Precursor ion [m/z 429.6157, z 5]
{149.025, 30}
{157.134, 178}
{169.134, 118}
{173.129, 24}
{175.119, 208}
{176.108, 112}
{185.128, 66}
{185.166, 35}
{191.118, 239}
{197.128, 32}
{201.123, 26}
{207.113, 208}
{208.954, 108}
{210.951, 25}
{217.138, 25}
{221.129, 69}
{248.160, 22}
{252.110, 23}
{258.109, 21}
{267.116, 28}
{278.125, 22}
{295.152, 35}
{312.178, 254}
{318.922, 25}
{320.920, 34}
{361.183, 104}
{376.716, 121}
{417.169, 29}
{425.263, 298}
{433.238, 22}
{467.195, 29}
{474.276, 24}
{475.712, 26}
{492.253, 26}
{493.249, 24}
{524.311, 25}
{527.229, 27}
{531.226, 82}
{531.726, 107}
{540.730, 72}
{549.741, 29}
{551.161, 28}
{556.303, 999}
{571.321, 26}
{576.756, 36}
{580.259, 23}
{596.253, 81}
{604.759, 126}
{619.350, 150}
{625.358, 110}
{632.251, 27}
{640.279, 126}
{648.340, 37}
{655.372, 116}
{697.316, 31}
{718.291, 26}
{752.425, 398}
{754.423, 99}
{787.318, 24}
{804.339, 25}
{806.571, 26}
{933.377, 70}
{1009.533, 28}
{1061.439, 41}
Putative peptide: LAFTNEHNHAEQPVMIHR (confidence 99%)
Molecular formula: C93H142N30O27S
Theoretical neutral mass: 2143.0381 Da
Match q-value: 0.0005
Protein's organism: Helicobacter pylori
Precursor neutral mass: 2143.042 Da
Fragment assignments: 175.119 y1, 312.178 y2, 425.263 y3, 556.303 y4, 655.372 y5, 752.425 y6, 376.716 y6^2, 1009.533 y8, 185.128 b2, 295.152 y2-NH3, 157.134 a2, 169.134 internal PV-CO, 197.128 internal PV, 252.110 internal HN, 258.109 internal EQ

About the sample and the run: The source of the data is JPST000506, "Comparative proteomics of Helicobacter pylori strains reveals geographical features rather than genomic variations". The protein sample was treated with trypsin for digestion.